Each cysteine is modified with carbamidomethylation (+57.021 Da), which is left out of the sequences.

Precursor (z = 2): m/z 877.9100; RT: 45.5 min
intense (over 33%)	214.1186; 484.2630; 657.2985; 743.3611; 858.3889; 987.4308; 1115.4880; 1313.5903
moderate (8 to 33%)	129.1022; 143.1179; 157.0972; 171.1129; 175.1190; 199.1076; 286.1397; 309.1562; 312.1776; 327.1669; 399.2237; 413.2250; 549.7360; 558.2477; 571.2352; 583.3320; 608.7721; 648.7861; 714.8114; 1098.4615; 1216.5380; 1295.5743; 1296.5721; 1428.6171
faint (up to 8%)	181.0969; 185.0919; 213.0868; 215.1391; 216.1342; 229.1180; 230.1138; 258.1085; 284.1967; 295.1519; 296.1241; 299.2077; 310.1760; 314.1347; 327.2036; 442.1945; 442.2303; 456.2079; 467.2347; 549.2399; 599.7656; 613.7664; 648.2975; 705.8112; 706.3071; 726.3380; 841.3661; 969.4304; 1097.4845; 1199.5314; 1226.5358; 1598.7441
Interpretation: (+43.01)-LGLDPTQEDCVATHR, 99%
Modifications: carbamylation on the N-terminus; Chemical formula: C71H115N23O27S; Theoretical neutral mass: 1753.8053 Da; Error: +0.1 ppm; Intensity explained: 93%; Backbone bonds with an ion: 14 of 14; Source protein: Hexokinase-2 (HK2, P52789); Observed mass: 1753.805 Da; Residues whose order the peaks leave open: none
Explained peaks: 1313.5903 y_11, 657.2985 y_11²⁺, 987.4308 y_8, 743.3611 y_6, 214.1186 b_2, 858.3889 y_7, 1115.4880 y_9, 484.2630 y_4, 171.1129 int(GL), 1428.6171 y_12, 1216.5380 y_10, 413.2250 y_3, 175.1190 y_1, 129.1022 a_1, 286.1397 int(GLD), 157.0972 b_1, 312.1776 y_2, 608.7721 y_10²⁺, 549.7360 y_9-NH3²⁺, 648.7861 y_11-NH3²⁺, 1098.4615 y_9-NH3, 571.2352 int(PTQED), 143.1179 int(GL-CO), 1296.5721 y_11-NH3, 309.1562 int(PTQ-H2O), 327.1669 int(PTQ), 558.2477 y_9²⁺, 583.3320 y_5, 199.1076 int(PT), 1295.5743 y_11-H2O, 714.8114 y_12²⁺, 456.2079 int(PTQE), 599.7656 y_10-H2O²⁺, 299.2077 a_3, 327.2036 b_3, 549.2399 y_9-H2O²⁺, 181.0969 int(PT-H2O), 213.0868 int(DP), 442.2303 b_4, 648.2975 y_11-H2O²⁺, 258.1085 int(QE), 314.1347 int(DPT), 706.3071 y_12-H2O²⁺ M+1, 705.8112 y_12-H2O²⁺, 185.0919 int(DP-CO), 1097.4845 y_9-H2O, 295.1519 y_2-NH3, 230.1138 int(TQ), 296.1241 int(DPT-H2O), 229.1180 int(LD), 841.3661 y_7-NH3, 726.3380 y_6-NH3, 467.2347 y_4-NH3, 442.1945 int(DPTQ)

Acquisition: The sample was obtained from Homo sapiens. Recorded for this sample: clinical group: histologically normal; time: adult; material: monocytes; extract: basic reversed-phase peptide fractionation; method: basic reversed-phase fractionation, LTQ Orbitrap Elite; fraction: 22. Protein cleavage by trypsin. The peptide ions were fragmented by HCD.